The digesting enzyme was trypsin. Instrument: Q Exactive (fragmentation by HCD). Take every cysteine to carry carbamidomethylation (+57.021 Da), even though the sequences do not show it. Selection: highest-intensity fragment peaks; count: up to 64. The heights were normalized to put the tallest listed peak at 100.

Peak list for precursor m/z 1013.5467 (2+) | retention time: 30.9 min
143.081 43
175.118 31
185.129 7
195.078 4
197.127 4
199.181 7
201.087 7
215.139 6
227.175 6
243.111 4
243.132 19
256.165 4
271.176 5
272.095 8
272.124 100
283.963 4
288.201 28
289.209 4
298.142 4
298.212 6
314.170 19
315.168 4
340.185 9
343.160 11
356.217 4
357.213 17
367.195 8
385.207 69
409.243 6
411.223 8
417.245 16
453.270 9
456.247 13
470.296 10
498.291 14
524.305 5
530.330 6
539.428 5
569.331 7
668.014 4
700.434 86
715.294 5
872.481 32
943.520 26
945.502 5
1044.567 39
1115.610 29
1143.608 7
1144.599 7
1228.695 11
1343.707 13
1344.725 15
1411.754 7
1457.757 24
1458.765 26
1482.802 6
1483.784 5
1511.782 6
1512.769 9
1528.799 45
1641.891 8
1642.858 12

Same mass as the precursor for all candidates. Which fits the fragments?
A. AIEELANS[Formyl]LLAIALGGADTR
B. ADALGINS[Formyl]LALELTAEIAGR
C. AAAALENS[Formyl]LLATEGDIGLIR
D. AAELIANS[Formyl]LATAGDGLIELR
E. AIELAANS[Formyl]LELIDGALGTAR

D, that is, AAELIANS[Formyl]LATAGDGLIELR. Looking at matched b and y ions, we get 3 for A, 1 for B, 5 for C, 19 for D and 10 for E.

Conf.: 90%
Peaks accounted for: 175.118 [y1]; 288.201 [y2]; 417.245 [y3]; 530.330 [y4]; 700.434 [y6]; 872.481 [y8]; 943.520 [y9]; 1044.567 [y10]; 1115.610 [y11]; 1228.695 [y12]; 1343.707 [y13]; 1457.757 [y14]; 1528.799 [y15]; 1641.891 [y16]; 143.081 [b2]; 272.124 [b3]; 385.207 [b4]; 498.291 [b5]; 569.331 [b6]; 271.176 [y2-NH3]; 367.195 [b4-H2O]; 357.213 [a4]; 470.296 [a5]; 185.129 [IA internal]; 199.181 [LI-CO internal]; 201.087 [AE internal]; 215.139 [EL-CO internal]; 227.175 [LI internal]; 243.132 [EL internal]; 298.212 [LIA internal]; 314.170 [AEL internal]; 343.160 [NS[Formyl]L internal]; 356.217 [ELI internal]; 1458.765 [y14 M+1]